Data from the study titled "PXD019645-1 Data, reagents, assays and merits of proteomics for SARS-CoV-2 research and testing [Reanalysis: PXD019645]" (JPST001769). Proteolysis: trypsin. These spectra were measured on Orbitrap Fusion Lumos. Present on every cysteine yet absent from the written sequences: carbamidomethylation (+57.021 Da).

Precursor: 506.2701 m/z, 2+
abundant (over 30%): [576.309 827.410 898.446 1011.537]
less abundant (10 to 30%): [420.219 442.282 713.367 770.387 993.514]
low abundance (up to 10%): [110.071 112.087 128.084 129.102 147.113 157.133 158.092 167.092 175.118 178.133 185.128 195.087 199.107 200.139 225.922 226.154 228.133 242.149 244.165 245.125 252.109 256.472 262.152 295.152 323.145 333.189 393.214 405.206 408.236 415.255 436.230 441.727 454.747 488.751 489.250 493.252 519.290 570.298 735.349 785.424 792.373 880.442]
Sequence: LAGGHGVSASR
Confidence: confident, 99%
PTMs: none
Theoretical neutral mass: 1010.5257 Da
Precursor mass error: -0.1 ppm
Measured neutral mass: 1010.526 Da
Annotation: 110.071 [H immonium] | 112.087 [R-NH3 immonium] | 157.133 [a2] | 158.092 [y1-NH3] | 167.092 [internal-GH-CO] | 175.118 [y1] | 185.128 [b2] | 195.087 [internal-GH] | 242.149 [b3] | 245.125 [y2-NH3] | 252.109 [internal-GGH] | 262.152 [y2] | 323.145 [internal-AGGH] | 333.189 [y3] | 405.206 [y9-H2O++] | 408.236 [a5] | 420.219 [y4] | 436.230 [b5] | 493.252 [b6] | 519.290 [y5] | 576.309 [y6] | 713.367 [y7] | 770.387 [y8] | 827.410 [y9] | 880.442 [y10-H2O] | 898.446 [y10] | 1011.537 [precursor]